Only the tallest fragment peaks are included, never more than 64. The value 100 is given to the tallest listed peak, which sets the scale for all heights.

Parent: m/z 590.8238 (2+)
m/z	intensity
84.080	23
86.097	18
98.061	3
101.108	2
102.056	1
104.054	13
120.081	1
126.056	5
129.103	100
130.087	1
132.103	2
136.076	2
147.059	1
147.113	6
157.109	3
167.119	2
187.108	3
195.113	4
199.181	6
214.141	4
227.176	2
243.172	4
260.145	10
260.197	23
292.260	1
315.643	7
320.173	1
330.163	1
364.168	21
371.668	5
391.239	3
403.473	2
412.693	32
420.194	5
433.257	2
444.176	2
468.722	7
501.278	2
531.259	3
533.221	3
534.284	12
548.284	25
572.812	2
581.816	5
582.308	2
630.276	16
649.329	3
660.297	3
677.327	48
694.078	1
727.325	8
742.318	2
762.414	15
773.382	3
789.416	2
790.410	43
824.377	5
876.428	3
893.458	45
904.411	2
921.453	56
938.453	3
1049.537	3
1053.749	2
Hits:
1. RYLDELMKL: 0.99
Modifications: none; Calculated mass: 1179.6322 Da; Bond coverage: 7 of 8; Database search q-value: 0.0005
Assignments: 132.103 y(1); 260.197 y(2); 391.239 y(3); 320.173 b(2); 433.257 b(3); 548.284 b(4); 677.327 b(5); 790.410 b(6); 921.453 b(7); 243.172 y(2)-NH3; 531.259 b(4)-NH3; 660.297 b(5)-NH3; 330.163 b(5)-H2O++; 773.382 b(6)-NH3; 649.329 a(5); 762.414 a(6); 893.458 a(7); 581.816 prec-H2O++; 582.308 prec-NH3++; 260.145 int MK; 84.080 imm. K-NH3; 86.097 imm. L/I; 101.108 imm. K; 102.056 imm. E; 104.054 imm. M; 136.076 imm. Y

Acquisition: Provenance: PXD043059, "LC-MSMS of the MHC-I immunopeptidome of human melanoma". The sample material stems from Homo sapiens. Enzyme field: none; sample not digested. Instrument of acquisition: orbitrap.